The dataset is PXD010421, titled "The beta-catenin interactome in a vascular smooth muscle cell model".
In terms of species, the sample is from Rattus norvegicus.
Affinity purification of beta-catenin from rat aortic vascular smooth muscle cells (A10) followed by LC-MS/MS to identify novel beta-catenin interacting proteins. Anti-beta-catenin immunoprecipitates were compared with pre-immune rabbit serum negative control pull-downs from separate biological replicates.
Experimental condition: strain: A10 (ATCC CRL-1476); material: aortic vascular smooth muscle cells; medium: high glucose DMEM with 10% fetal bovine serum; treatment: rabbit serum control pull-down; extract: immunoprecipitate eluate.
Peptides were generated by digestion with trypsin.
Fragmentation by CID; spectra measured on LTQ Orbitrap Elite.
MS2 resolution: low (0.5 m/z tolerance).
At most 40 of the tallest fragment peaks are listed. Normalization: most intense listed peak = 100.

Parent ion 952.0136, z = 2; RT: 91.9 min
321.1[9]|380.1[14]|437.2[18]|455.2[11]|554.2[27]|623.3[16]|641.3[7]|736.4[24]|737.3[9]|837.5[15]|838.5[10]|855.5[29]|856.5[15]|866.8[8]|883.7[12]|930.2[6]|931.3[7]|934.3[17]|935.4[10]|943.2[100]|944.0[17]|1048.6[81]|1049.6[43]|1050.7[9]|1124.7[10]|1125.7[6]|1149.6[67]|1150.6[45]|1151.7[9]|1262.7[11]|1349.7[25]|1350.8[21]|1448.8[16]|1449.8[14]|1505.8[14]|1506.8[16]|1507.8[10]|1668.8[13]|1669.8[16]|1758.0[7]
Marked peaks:
1048.6: y9
1149.6: y10
1262.7: y11
1349.7: y12
1448.8: y13
866.8: y16^2+
455.2: b4
554.2: b5
641.3: b6
855.5: b8
437.2: b4-18
623.3: b6-18
736.4: b7-18
837.5: b8-18
943.2: parent-18^2+
838.5: b8-18 iso1
856.5: b8 iso1
1049.6: y9 iso1
1150.6: y10 iso1
1350.8: y12 iso1
1449.8: y13 iso1
Potential peptides:
1. [+57.0215]-NPSVVSLTPTTFNELVK, low
Measured neutral mass: 1902.013 Da